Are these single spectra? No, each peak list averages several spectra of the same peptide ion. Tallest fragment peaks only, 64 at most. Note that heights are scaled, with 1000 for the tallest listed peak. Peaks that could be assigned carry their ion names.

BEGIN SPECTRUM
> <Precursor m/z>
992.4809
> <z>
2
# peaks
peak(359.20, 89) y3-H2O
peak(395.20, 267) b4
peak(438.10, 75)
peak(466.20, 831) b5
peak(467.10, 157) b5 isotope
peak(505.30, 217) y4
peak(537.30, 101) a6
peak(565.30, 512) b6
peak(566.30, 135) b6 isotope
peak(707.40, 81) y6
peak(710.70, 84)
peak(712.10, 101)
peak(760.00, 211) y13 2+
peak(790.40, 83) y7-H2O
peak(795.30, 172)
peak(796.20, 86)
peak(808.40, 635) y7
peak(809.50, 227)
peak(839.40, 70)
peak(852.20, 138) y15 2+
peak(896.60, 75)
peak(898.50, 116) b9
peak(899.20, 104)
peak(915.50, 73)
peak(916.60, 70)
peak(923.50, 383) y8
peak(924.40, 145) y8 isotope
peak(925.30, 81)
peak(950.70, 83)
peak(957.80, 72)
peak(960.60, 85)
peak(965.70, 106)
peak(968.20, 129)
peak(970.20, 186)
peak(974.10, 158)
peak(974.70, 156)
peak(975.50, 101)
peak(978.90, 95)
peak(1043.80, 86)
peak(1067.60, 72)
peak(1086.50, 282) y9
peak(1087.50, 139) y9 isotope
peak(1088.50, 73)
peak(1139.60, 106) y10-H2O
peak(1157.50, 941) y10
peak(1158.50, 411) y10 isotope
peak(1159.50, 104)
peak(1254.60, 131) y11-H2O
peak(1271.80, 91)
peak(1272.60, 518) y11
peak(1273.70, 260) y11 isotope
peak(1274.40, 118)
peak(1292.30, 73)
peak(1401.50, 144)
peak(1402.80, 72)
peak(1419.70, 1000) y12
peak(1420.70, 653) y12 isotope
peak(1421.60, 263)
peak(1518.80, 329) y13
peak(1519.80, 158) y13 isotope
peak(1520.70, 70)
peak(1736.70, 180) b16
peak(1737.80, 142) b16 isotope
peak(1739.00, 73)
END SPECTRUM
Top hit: Q(-17.03)GLLAVFDAYDTSDKETK
Probability: 0.99
Competing matches: none
PTMs: cyclisation to pyroglutamate on Q1
Intensity explained: 72%
Cleavages seen: 12 of 17

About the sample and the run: Derived from Rattus norvegicus. MS/MS fragmentation: CID. The fragment scans are low resolution (about ±0.5 m/z).